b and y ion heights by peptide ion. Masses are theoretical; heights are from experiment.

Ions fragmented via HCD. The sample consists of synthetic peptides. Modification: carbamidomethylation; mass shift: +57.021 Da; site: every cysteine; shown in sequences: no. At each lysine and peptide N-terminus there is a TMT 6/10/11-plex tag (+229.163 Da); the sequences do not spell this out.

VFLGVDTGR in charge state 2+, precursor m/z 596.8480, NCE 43
(333.188 100) <y3>
(329.239 38) <b1>
(175.119 32) <y1>
(476.307 24) <b2>
(646.413 19) <b4>
(860.508 10) <b6>
(589.391 9) <b3>
(864.457 8) <y8>
(232.140 7) <y2>
(448.215 5) <y4>
(604.305 5) <y6>
(745.481 4) <b5>
(717.389 3) <y7>

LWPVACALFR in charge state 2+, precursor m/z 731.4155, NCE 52
(343.254 100) <b1>
(175.119 63) <y1>
(529.334 50) <b2>
(322.187 11) <y2>
(725.455 9) <b4>
(506.309 6) <y4>
(796.492 6) <b5>
(933.497 6) <y8>
(435.271 4) <y3>
(737.376 4) <y6>
(626.386 3) <b3>
(666.339 2) <y5>
(836.445 2) <y7>
(956.523 1) <b6>

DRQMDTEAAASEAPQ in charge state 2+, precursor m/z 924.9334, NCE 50
(244.129 100) <y2>
(147.076 85) <y1>
(553.261 44) <b7++>
(345.197 23) <b1>
(588.779 18) <b8++>
(875.424 18) <b5>
(501.298 17) <b2>
(531.241 12) <y5>
(624.298 5) <b9++>
(1105.515 5) <b7>
(760.397 4) <b4>
(629.357 3) <b3>
(976.472 2) <b6>
(1176.552 2) <b8>
(1089.469 1) <y11>

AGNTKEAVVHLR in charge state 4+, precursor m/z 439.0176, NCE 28
(565.832 100) <b7++>
(530.314 94) <b6++>
(465.792 70) <b5++>
(425.262 69) <y3>
(524.330 69) <y4>
(615.366 60) <b8++>
(623.399 27) <y5>
(262.669 22) <y4++>
(472.272 19) <b3>
(175.119 18) <y1>
(213.135 17) <y3++>
(288.203 16) <y2>
(694.436 15) <y6>
(664.901 12) <b9++>
(358.229 10) <b2>
(823.478 9) <y7>
(347.722 8) <y6++>
(590.872 8) <y8++>
(312.203 6) <y5++>
(301.207 3) <b1>
(489.289 3) <b10+++>
(412.243 2) <y7++>
(573.319 2) <b4>
(641.396 2) <y9++>

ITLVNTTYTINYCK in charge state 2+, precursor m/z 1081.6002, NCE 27
(656.454 100) <b4>
(343.254 98) <b1>
(557.386 85) <b3>
(444.302 58) <b2>
(813.413 50) <y4>
(536.306 42) <y2>
(376.276 40) <y1>
(770.497 36) <b5>
(1027.544 33) <y6>
(699.370 25) <y3>
(871.545 22) <b6>
(1506.746 20) <y10>
(926.497 19) <y5>
(972.593 19) <b7>
(1190.608 18) <y7>
(1291.655 13) <y8>
(1135.656 11) <b8>
(1392.703 11) <y9>
(1236.704 9) <b9>
(1605.814 8) <y11>
(1349.788 6) <b10>
(1463.831 3) <b11>
(1819.946 3) <y13>
(1718.898 2) <y12>

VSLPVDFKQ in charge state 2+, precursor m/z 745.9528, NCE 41
(416.271 100) <b2>
(329.239 54) <b1>
(962.551 54) <y6>
(651.403 53) <y3>
(529.355 51) <b3>
(840.503 31) <b6>
(504.334 22) <y2>
(766.430 22) <y4>
(1162.667 13) <y8>
(725.476 9) <b5>
(1075.635 6) <y7>
(626.407 5) <b4>
(672.918 5) <b8++>
(865.498 5) <y5>
(987.571 5) <b7>